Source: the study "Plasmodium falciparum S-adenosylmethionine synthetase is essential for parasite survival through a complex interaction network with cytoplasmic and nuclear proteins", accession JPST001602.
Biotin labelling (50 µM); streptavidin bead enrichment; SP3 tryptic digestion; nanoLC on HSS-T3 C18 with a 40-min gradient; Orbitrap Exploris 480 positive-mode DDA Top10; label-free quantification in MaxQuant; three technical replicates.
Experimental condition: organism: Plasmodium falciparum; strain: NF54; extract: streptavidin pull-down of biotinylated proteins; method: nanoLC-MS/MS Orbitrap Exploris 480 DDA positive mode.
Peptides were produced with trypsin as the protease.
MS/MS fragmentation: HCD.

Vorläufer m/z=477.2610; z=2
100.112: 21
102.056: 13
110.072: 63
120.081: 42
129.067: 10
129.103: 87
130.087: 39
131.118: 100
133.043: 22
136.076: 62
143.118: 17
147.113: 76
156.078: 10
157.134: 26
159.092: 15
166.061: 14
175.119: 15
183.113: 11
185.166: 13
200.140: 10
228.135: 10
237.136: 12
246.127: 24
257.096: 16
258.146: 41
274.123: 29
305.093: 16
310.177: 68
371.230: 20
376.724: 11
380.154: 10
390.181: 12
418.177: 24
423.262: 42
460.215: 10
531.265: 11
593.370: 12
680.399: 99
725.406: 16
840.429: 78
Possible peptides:
#1 LC[Carbamidomethyl]SGILYK	99%
Calculated monoisotopic mass: 952.5052 Da | Precursor error: +2.4 ppm | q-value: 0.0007 | Precursor neutral mass: 952.507 Da
Explained peaks:
129.103: y1-18
130.087: y1-17
133.043: immonium C(cam)
136.076: immonium Y
147.113: y1
246.127: a2
258.146: int(SGI)
274.123: b2
305.093: int(C[Carbamidomethyl]SG)
310.177: y2
371.230: int(SGIL)
390.181: a4
418.177: b4
423.262: y3
531.265: b5
593.370: y5
680.399: y6
840.429: y7